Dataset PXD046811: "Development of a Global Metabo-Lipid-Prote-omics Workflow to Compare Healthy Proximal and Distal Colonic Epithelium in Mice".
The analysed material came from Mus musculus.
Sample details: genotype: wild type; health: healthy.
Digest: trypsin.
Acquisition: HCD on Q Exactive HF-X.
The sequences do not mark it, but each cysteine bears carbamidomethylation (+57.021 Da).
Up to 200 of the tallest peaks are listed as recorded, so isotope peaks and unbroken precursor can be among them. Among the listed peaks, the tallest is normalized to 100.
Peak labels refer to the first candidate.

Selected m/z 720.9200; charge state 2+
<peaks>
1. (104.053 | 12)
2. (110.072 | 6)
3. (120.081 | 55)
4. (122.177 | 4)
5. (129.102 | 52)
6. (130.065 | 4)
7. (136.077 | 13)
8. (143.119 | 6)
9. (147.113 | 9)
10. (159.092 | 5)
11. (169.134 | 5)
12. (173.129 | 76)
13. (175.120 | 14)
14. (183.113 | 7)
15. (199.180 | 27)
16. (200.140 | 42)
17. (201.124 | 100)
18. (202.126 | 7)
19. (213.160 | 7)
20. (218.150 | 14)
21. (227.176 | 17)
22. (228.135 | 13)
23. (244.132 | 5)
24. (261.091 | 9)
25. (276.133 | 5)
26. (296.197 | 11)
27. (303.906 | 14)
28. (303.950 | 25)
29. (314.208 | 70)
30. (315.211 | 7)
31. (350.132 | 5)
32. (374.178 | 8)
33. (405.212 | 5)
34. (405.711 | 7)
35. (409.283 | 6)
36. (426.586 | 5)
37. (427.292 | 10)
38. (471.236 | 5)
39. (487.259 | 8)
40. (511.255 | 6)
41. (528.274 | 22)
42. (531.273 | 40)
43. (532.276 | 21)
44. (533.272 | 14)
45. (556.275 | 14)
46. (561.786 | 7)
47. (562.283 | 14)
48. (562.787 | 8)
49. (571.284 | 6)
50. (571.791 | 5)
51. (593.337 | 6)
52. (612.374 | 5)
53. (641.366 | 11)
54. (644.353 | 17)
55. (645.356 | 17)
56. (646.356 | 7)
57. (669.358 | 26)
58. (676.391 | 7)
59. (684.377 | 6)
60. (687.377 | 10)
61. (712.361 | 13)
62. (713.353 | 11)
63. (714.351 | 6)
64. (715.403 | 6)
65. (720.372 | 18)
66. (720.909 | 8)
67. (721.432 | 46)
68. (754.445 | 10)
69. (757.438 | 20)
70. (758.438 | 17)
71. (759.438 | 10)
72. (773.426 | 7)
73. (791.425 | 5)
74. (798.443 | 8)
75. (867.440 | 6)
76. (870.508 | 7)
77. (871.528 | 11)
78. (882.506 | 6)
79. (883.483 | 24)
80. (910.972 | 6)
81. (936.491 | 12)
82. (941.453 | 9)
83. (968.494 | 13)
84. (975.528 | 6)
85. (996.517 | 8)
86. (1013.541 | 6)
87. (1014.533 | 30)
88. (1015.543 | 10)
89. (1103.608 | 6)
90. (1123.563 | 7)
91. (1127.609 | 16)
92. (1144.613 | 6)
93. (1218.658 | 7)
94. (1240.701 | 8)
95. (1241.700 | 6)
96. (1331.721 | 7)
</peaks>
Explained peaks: [(104.053, "immonium M"), (110.072, "immonium H"), (129.102, "y1-H2O+"), (147.113, "y1+"), (173.129, "a2+"), (183.113, "b2-H2O+"), (201.124, "b2+"), (202.126, "b2+ 13C"), (296.197, "b3-H2O+"), (314.208, "b3+"), (315.211, "b3+ 13C"), (409.283, "b4-H2O+"), (427.292, "b4+"), (593.337, "y5+"), (996.517, "y9-H2O+"), (1014.533, "y9+"), (1015.543, "y9+ 13C"), (1127.609, "y10+"), (1240.701, "y11+"), (1241.700, "y11+ 13C")]
Match: LSLLVHNASVM(+15.99)LK [very likely, 90%]
Precursor mass error: +5.8 ppm
Protein: F-box only protein 33 (Fbxo33, Q8VE08)
Taxon: Mus musculus
Apparently also in the isolation window: RPACGGLPMISFLILPMQR, 3+, precursor 719.72. Ions: y1+ 175.120, y4+ 531.273, y5+ 644.353, b7+ 712.361, y6+ 757.438